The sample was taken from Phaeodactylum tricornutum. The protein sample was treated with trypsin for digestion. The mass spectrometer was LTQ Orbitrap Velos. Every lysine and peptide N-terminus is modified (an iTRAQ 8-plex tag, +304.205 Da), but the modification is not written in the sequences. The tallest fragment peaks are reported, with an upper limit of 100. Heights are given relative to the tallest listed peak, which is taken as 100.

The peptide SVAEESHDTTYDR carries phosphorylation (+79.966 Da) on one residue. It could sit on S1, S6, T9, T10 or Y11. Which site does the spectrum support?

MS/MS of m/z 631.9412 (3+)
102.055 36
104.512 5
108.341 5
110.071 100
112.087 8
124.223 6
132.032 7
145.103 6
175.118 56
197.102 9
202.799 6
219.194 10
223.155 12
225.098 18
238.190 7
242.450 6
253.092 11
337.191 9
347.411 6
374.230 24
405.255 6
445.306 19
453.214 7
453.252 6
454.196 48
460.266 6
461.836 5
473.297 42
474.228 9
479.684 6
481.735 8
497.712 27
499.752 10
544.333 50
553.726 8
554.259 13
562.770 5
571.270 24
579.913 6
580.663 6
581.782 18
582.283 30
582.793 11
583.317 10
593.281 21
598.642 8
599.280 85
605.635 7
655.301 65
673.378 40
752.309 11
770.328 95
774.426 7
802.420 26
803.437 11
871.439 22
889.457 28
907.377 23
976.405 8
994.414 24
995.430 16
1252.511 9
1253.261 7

The site that agrees with y8(2+) at 497.712, y8 at 994.414 and y10 at 1252.511 is S1 and not S6. The site that agrees with y7(2+) at 454.196, y5 at 655.301 and y6 at 770.328 is S1 and not T9. Compatible with y7(2+) at 454.196, y5 at 655.301 and y6 at 770.328: S1. Not compatible: T10. So it is S1: S[Phospho]VAEESHDTTYDR.

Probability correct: 99%
Explained peaks: 102.055 [imm. E]; 110.071 [imm. H]; 112.087 [imm. R-17]; 175.118 [y1]; 197.102 [int(SH-28)]; 225.098 [int(SH)]; 253.092 [int(HD)]; 453.214 [y3]; 454.196 [y7(2+)]; 473.297 [b2-98]; 497.712 [y8(2+)]; 544.333 [b3-98]; 553.726 [y9-17(2+)]; 554.259 [y4]; 571.270 [b2]; 599.280 [parent-98(3+)]; 655.301 [y5]; 673.378 [b4-98]; 752.309 [y6-18]; 770.328 [y6]; 802.420 [b5-98]; 889.457 [b6-98]; 907.377 [y7]; 976.405 [y8-18]; 994.414 [y8]; 1252.511 [y10]